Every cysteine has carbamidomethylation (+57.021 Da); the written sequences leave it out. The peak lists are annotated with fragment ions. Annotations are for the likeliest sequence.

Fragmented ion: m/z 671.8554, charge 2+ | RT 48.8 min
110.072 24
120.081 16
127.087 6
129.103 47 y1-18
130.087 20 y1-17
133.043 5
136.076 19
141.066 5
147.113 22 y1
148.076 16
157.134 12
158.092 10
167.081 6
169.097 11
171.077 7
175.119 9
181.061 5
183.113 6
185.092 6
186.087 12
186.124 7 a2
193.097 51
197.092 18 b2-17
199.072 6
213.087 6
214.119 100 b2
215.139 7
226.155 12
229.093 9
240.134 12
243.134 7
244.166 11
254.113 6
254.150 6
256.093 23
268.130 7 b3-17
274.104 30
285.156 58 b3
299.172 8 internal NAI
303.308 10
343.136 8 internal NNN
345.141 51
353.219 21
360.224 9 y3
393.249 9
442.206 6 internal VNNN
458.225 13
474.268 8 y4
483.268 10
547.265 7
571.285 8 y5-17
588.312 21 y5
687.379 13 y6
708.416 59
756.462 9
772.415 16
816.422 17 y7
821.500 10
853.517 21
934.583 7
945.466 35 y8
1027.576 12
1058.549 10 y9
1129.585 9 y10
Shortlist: {"VNAIEEVNNNVK": 0.99}
Theoretical neutral mass: 1341.6888 Da
Explained intensity: 41%
Backbone bonds with an ion: 9 of 11
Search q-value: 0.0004
Measured neutral mass: 1341.696 Da
Order not fixed by the main ion series: V1-N2, N10-V11

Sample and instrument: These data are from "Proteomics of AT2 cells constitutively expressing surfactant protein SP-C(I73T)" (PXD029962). The sample material stems from Mus musculus. Sample details: strain: C57BL/6J; material: isolated lung alveolar type 2 cells; genotype: Sftpc I73T knock-in with Emc3 deletion in AT2 cells (I73T/CreERT;Emc3 flox/flox). The peptides come from proteins digested with trypsin. Instrument and fragmentation method: Q Exactive HF, HCD.